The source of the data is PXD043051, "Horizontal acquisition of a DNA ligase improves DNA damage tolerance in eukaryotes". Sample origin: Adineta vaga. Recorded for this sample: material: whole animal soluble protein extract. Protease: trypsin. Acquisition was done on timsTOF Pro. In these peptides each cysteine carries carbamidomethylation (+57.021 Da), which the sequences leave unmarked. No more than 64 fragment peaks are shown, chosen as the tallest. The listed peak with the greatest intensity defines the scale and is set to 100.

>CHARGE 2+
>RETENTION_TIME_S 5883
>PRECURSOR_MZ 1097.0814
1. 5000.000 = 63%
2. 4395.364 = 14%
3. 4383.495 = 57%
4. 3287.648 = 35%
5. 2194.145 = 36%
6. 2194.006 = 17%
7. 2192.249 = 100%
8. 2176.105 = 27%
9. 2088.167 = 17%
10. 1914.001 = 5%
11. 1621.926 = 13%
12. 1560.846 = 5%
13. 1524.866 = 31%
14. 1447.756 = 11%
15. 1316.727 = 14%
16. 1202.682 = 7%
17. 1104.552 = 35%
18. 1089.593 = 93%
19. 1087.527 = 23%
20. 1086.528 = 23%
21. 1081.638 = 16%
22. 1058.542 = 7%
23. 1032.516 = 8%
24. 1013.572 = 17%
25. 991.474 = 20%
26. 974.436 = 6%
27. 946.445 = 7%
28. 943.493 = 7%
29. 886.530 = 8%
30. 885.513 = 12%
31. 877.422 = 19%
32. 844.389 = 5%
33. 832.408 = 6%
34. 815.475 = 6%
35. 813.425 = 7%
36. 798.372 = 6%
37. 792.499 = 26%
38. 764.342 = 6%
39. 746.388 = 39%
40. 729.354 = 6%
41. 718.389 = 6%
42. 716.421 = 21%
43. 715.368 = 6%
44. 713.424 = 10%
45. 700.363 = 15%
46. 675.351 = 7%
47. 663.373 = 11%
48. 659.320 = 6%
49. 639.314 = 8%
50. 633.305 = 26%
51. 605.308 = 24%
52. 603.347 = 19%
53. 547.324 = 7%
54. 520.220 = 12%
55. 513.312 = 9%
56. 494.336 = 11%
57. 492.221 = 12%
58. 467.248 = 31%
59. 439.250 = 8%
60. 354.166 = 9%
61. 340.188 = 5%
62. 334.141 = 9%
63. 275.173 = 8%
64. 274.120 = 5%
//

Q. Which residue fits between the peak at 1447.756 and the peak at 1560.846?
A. The two peaks differ by 113.090; this matches leucine or isoleucine (L/I), residue mass 113.084.

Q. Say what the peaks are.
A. 275.173 [y2 +QK]; 603.347 [y5 +QTV]; 716.421 [y6 +I]; 1089.593 [y9 +PFE]; 1202.682 [y10 +I]; 1316.727 [y11 +N]; 1447.756 [y12 +M]; 1560.846 [y13 +L]; 334.141 [b3 +FAD]; 520.220 [b4 +W]; 633.305 [b5 +L]; 746.388 [b6 +L]; 877.422 [b7 +M]; 991.474 [b8 +N]; 1104.552 [b9 +I]; 974.436 [b8-NH3]; 1087.527 [b9-NH3]; 492.221 [a4]; 605.308 [a5]; 718.389 [a6]

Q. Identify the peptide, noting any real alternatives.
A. FADWLLMNIPFEIQTVQK
Posterior probability: 0.99

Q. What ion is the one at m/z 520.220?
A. Peak m/z 520.220 -> b4: the first 4 residues (FADW), charge 1+.